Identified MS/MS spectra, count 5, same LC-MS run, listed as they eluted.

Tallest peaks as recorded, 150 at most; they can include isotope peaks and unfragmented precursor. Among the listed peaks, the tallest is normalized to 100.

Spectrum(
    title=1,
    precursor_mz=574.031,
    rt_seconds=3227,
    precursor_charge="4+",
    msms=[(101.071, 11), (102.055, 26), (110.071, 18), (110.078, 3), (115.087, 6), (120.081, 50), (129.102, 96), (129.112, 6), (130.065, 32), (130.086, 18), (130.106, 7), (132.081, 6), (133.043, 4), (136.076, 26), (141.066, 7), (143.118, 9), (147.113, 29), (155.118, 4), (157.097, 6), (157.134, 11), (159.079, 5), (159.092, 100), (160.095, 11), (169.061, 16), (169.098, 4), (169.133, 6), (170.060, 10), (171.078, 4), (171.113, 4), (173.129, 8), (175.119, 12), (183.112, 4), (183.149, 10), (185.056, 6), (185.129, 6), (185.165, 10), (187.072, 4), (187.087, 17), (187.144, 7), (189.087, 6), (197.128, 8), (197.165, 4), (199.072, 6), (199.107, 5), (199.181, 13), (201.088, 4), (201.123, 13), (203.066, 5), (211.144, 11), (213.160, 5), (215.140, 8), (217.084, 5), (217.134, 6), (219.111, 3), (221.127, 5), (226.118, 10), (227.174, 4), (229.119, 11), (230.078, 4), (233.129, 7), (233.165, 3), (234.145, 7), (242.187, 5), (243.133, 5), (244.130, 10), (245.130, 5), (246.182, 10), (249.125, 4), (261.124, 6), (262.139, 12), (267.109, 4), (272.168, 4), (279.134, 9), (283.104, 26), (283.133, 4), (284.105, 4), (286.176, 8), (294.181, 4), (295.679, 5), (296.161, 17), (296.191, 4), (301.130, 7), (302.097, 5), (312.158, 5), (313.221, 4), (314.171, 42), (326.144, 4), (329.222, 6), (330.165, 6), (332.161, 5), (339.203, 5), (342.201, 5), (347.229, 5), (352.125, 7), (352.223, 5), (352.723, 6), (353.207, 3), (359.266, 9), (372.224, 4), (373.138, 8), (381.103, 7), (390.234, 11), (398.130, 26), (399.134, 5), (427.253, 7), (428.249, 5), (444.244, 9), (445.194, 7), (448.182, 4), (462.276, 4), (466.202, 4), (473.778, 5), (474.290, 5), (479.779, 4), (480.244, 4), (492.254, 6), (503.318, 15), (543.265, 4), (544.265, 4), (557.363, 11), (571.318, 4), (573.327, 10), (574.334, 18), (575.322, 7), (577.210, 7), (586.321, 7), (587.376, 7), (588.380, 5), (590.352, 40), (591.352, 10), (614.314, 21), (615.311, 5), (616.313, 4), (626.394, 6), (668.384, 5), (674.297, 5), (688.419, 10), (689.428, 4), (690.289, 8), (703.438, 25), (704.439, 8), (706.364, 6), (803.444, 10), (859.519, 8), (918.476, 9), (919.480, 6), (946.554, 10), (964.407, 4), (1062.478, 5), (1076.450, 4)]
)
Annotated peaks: 147.113 -> y1, 262.139 -> y2, 390.234 -> y3, 503.318 -> y4, 590.352 -> y5, 295.679 -> y5++, 703.438 -> y6, 352.223 -> y6++, 859.519 -> y8, 946.554 -> y9, 473.778 -> y9++, 187.072 -> b2, 129.102 -> y1-H2O, 130.086 -> y1-NH3, 244.130 -> y2-H2O, 372.224 -> y3-H2O, 586.321 -> y11-NH3++, 169.061 -> b2-H2O, 283.104 -> b3-H2O, 398.130 -> b4-H2O, 102.055 -> a1, 159.079 -> a2, 312.158 -> internal IES-H2O, 330.165 -> internal IES, 444.244 -> internal SLKD, 577.210 -> internal YHEM[+15.9949], 110.071 -> Imm-H, 136.076 -> Imm-Y, 284.105 -> b3-H2O M+1, 399.134 -> b4-H2O M+1, 591.352 -> y5 M+1, 704.439 -> y6 M+1
First choice: EGNDLYHEM[+15.9949]IESGVISLKDK
Confidence in the match: high
Matched intensity: 34%
Bonds covered: 9 of 19

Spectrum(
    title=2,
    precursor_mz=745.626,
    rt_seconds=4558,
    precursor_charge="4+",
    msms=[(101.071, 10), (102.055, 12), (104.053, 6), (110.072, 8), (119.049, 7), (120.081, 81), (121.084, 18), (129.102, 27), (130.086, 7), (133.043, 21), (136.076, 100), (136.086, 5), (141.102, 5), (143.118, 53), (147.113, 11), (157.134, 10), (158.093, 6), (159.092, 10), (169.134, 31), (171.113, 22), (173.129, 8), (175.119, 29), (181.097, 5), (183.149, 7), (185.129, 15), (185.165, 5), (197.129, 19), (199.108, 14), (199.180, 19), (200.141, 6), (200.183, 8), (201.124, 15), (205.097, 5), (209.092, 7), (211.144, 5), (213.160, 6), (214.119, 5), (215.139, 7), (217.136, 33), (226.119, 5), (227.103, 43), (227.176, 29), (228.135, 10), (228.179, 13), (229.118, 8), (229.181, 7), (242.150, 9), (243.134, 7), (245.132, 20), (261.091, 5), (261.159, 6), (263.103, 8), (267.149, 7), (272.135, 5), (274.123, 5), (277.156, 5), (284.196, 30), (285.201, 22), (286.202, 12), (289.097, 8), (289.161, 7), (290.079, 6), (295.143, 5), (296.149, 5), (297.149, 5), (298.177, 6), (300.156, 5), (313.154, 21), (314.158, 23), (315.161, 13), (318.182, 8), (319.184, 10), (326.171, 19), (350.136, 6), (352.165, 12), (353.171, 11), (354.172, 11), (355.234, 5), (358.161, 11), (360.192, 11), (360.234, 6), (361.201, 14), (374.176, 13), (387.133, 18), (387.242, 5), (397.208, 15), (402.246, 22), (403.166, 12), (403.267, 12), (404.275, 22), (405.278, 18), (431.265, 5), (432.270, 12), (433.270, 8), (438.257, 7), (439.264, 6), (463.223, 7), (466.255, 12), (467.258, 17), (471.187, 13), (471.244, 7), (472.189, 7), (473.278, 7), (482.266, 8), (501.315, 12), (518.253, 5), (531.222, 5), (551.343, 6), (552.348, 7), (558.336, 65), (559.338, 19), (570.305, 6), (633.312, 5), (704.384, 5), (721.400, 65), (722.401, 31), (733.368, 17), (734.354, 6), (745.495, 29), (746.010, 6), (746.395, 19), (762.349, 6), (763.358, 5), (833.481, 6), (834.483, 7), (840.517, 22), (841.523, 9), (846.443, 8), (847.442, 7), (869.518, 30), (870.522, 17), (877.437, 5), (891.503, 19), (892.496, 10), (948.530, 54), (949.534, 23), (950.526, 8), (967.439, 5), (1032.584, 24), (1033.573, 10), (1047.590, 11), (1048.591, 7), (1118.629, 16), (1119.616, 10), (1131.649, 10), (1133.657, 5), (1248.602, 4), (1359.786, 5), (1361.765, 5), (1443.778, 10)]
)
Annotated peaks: 175.119 -> y1, 289.161 -> y2, 402.246 -> y3, 501.315 -> y4, 558.336 -> y5, 721.400 -> y6, 361.201 -> y6++, 834.483 -> y7, 891.503 -> y8, 948.530 -> y9, 1047.590 -> y10, 1118.629 -> y11, 1443.778 -> y14, 245.132 -> b2, 374.176 -> b3, 570.305 -> b5, 733.368 -> b6, 846.443 -> b7, 1248.602 -> b10, 158.093 -> y1-NH3, 272.135 -> y2-NH3, 704.384 -> y6-NH3, 466.255 -> y9-NH3++, 217.136 -> a2, 214.119 -> internal VGG, 228.135 -> internal AVG, 300.156 -> internal EVA, 326.171 -> internal EPV, 360.192 -> internal PVY, 387.133 -> internal C[+57.0215]PE, 397.208 -> internal PEVA, 403.166 -> internal LC[+57.0215]E, 473.278 -> internal PVYL, 531.222 -> internal C[+57.0215]EIQ, 762.349 -> internal PVYLC[+57.0215]E, 101.071 -> Imm-Q, 102.055 -> Imm-E, 104.053 -> Imm-M, 133.043 -> Imm-C(cam), 136.076 -> Imm-Y, 559.338 -> y5 M+1, 722.401 -> y6 M+1, 763.358 -> internal PVYLC[+57.0215]E M+1, 847.442 -> b7 M+1, 949.534 -> y9 M+1, 1048.591 -> y10 M+1
First choice: LMEPVYLC[+57.0215]EIQC[+57.0215]PEVAVGGIYGVLNR
Confidence in the match: very high
Matched intensity: 39%
Bonds covered: 18 of 25

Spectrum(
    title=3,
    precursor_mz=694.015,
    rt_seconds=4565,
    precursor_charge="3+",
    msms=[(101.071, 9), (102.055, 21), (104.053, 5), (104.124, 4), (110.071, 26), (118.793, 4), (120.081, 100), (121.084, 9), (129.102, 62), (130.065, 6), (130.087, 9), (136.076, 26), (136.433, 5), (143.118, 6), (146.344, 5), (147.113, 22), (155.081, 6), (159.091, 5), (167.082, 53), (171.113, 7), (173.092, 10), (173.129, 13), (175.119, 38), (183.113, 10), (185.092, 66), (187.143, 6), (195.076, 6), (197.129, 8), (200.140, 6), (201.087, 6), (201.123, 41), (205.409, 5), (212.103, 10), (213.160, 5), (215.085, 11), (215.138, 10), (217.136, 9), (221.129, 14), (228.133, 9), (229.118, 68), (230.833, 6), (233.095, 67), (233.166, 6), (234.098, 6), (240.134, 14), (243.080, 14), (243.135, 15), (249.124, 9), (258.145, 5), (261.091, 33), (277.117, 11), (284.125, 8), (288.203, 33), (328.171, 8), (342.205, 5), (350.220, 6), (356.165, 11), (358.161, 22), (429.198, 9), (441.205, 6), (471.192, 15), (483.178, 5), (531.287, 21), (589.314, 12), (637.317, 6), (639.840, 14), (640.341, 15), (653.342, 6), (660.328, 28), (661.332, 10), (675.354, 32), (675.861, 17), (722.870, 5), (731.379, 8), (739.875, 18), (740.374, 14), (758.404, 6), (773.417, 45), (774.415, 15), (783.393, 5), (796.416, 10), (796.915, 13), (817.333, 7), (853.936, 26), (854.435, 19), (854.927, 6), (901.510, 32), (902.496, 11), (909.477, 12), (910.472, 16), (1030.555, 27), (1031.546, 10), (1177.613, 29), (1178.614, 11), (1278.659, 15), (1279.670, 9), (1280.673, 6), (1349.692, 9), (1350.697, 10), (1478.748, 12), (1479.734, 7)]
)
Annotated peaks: 175.119 -> y1, 288.203 -> y2, 531.287 -> y4, 660.328 -> y5, 773.417 -> y6, 901.510 -> y7, 1030.555 -> y8, 1177.613 -> y9, 589.314 -> y9++, 1278.659 -> y10, 639.840 -> y10++, 1349.692 -> y11, 675.354 -> y11++, 1478.748 -> y12, 739.875 -> y12++, 796.416 -> y13++, 853.936 -> y14++, 910.472 -> y15++, 261.091 -> b2, 731.379 -> y12-NH3++, 243.080 -> b2-H2O, 356.165 -> b3-H2O, 471.192 -> b4-H2O, 102.055 -> a1, 233.095 -> a2, 155.081 -> internal AT-H2O, 173.092 -> internal AT, 201.087 -> internal EA, 201.123 -> internal ID-CO, 215.138 -> internal LE-CO, 221.129 -> internal TF-CO, 229.118 -> internal ID, 240.134 -> internal EK-H2O, 243.135 -> internal LE, 249.124 -> internal TF, 258.145 -> internal EK, 277.117 -> internal FE, 342.205 -> internal IDL, 358.161 -> internal DLE, 429.198 -> internal DLEA, 104.053 -> Imm-M, 120.081 -> Imm-F, 121.084 -> Imm-F M+1, 234.098 -> a2 M+1, 640.341 -> y10++ M+1, 661.332 -> y5 M+1, 675.861 -> y11++ M+1, 740.374 -> y12++ M+1, 774.415 -> y6 M+1, 796.915 -> y13++ M+1, 854.435 -> y14++ M+1, 1178.614 -> y9 M+1, 1279.670 -> y10 M+1, 1280.673 -> y10 M+2, 1350.697 -> y11 M+1
First choice: EMIDLEATFEKLENELR
Confidence in the match: very high
Matched intensity: 67%
Bonds covered: 14 of 16

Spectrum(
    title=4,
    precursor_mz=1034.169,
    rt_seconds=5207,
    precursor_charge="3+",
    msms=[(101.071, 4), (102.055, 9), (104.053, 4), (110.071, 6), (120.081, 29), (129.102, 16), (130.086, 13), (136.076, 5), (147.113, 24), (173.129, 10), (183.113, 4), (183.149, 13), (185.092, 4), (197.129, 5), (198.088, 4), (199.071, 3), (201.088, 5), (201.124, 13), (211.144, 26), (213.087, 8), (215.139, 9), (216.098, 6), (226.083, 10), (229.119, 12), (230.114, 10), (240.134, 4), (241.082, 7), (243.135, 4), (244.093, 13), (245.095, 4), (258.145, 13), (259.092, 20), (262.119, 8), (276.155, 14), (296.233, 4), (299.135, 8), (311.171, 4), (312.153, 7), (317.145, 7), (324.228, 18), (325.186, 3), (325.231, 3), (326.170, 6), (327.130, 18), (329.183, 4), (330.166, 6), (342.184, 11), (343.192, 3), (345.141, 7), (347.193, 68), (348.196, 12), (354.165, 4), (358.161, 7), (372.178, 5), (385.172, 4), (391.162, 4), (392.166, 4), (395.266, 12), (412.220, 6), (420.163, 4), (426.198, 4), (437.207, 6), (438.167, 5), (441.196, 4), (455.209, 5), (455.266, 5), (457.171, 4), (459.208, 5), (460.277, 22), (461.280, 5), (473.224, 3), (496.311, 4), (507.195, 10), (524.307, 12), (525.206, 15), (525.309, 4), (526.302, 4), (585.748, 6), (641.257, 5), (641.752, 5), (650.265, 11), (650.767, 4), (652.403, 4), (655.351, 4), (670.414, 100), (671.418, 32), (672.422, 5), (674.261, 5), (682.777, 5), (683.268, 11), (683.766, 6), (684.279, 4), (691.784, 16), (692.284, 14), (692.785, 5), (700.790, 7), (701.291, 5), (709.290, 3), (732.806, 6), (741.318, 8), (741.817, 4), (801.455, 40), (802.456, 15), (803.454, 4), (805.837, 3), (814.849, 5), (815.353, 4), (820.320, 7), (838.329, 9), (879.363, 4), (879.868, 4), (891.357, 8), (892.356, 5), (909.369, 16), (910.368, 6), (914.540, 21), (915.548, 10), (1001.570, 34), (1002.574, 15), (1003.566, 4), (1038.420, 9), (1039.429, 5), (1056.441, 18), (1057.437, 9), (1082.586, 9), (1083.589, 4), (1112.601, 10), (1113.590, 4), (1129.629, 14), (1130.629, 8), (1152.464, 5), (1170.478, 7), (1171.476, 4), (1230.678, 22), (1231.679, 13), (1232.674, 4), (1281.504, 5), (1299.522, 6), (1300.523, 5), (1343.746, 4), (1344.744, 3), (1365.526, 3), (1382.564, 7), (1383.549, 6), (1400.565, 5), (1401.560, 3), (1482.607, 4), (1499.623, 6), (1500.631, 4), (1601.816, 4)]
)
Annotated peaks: 147.113 -> y1, 276.155 -> y2, 347.193 -> y3, 460.277 -> y4, 670.414 -> y6, 801.455 -> y7, 914.540 -> y8, 1001.570 -> y9, 1129.629 -> y10, 1230.678 -> y11, 244.093 -> b2, 525.206 -> b5, 709.290 -> b7, 838.329 -> b8, 909.369 -> b9, 1056.441 -> b10, 1170.478 -> b11, 585.748 -> b11++, 1299.522 -> b12, 650.265 -> b12++, 1400.565 -> b13, 700.790 -> b13++, 814.849 -> b15++, 879.363 -> b16++, 129.102 -> y1-H2O, 130.086 -> y1-NH3, 258.145 -> y2-H2O, 329.183 -> y3-H2O, 330.166 -> y3-NH3, 652.403 -> y6-H2O, 1112.601 -> y10-NH3, 226.083 -> b2-H2O, 420.163 -> b4-H2O, 507.195 -> b5-H2O, 820.320 -> b8-H2O, 891.357 -> b9-H2O, 1038.420 -> b10-H2O, 1152.464 -> b11-H2O, 1281.504 -> b12-H2O, 641.257 -> b12-H2O++, 1382.564 -> b13-H2O, 1383.549 -> b13-NH3, 691.784 -> b13-H2O++, 1482.607 -> b14-NH3, 741.318 -> b14-H2O++, 805.837 -> b15-H2O++, 102.055 -> a1, 216.098 -> a2, 173.129 -> internal TV-CO, 183.113 -> internal TV-H2O, 183.149 -> internal PL-CO, 185.092 -> internal SP, 197.129 -> internal LT-H2O, 201.088 -> internal EA, 201.124 -> internal TV, 211.144 -> internal PL, 215.139 -> internal LT, 229.119 -> internal VE, 230.114 -> internal TQ, 241.082 -> internal EE-H2O, 243.135 -> internal EL, 259.092 -> internal EE, 262.119 -> internal FN, 299.135 -> internal TQS-H2O, 317.145 -> internal TQS, 324.228 -> internal PLI, 327.130 -> internal NET-H2O, 342.184 -> internal LMP, 345.141 -> internal NET, 354.165 -> internal EEL-H2O, 358.161 -> internal VEE, 372.178 -> internal EEL, 385.172 -> internal PSEA, 391.162 -> internal FNE, 395.266 -> internal PLIA, 455.266 -> internal LMPL, 459.208 -> internal ETVE, 473.224 -> internal EELT, 524.307 -> internal PLIAE, 101.071 -> Imm-Q, 104.053 -> Imm-M, 110.071 -> Imm-H, 120.081 -> Imm-F, 245.095 -> b2 M+1, 325.231 -> internal PLI M+1, 348.196 -> y3 M+1, 461.280 -> y4 M+1, 525.309 -> internal PLIAE M+1, 650.767 -> b12++ M+1, 671.418 -> y6 M+1, 672.422 -> y6 M+2, 692.284 -> b13-H2O++ M+1, 692.785 -> b13-H2O++ M+2, 701.291 -> b13++ M+1, 741.817 -> b14-H2O++ M+1, 802.456 -> y7 M+1, 803.454 -> y7 M+2, 815.353 -> b15++ M+1, 879.868 -> b16++ M+1, 892.356 -> b9-H2O M+1, 910.368 -> b9 M+1, 915.548 -> y8 M+1, 1002.574 -> y9 M+1, 1039.429 -> b10-H2O M+1, 1057.437 -> b10 M+1, 1130.629 -> y10 M+1, 1171.476 -> b11 M+1, 1231.679 -> y11 M+1, 1232.674 -> y11 M+2, 1300.523 -> b12 M+1, 1401.560 -> b13 M+1
First choice: ENGHSPSEAFNETVEELTQSLMPLIAEK
Confidence in the match: very high
Matched intensity: 86%
Bonds covered: 21 of 27

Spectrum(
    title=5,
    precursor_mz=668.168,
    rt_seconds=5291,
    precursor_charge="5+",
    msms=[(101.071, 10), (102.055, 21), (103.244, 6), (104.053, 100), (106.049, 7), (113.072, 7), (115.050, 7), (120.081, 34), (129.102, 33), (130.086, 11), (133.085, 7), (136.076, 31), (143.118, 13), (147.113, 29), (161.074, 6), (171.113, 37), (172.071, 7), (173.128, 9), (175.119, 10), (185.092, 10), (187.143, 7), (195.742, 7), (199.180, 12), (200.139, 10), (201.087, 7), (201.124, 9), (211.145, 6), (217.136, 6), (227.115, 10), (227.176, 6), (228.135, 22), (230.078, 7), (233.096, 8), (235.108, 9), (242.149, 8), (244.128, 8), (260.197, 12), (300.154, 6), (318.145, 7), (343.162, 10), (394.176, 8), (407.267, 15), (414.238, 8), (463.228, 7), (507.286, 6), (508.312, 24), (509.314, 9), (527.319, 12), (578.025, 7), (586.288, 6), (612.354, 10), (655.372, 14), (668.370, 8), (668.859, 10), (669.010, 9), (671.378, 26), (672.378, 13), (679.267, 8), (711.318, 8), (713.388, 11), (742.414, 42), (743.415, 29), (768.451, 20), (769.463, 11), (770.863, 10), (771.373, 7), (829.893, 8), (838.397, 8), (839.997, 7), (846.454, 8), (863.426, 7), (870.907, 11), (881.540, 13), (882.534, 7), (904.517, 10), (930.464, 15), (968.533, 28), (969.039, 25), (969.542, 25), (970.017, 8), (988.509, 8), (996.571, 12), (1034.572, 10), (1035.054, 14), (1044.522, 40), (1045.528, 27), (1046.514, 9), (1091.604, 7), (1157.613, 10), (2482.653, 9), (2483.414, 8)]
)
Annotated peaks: 147.113 -> y1, 260.197 -> y2, 407.267 -> y3, 508.312 -> y4, 930.464 -> y8, 1044.522 -> y10, 1157.613 -> y11, 171.113 -> b2, 414.238 -> b4, 527.319 -> b5, 655.372 -> b6, 768.451 -> b7, 881.540 -> b8, 968.533 -> b17++, 129.102 -> y1-H2O, 130.086 -> y1-NH3, 863.426 -> y16-H2O++, 143.118 -> a2, 115.050 -> internal GG, 172.071 -> internal GGG, 199.180 -> internal LI-CO, 200.139 -> internal NL-CO, 227.176 -> internal LI, 228.135 -> internal NL, 242.149 -> internal IQ, 244.128 -> internal DK, 343.162 -> internal VNE, 101.071 -> Imm-Q, 102.055 -> Imm-E, 104.053 -> Imm-M, 120.081 -> Imm-F, 509.314 -> y4 M+1, 969.039 -> b17++ M+1, 969.542 -> b17++ M+2, 1045.528 -> y10 M+1
First choice: VADKIQLIENLLDKVNEMIIGGGM[+15.9949]AFTFLK
Confidence in the match: high
Matched intensity: 55%
Bonds covered: 14 of 29

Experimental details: The digest was prepared with trypsin. MS instrument: Q Exactive Plus | fragmentation: HCD.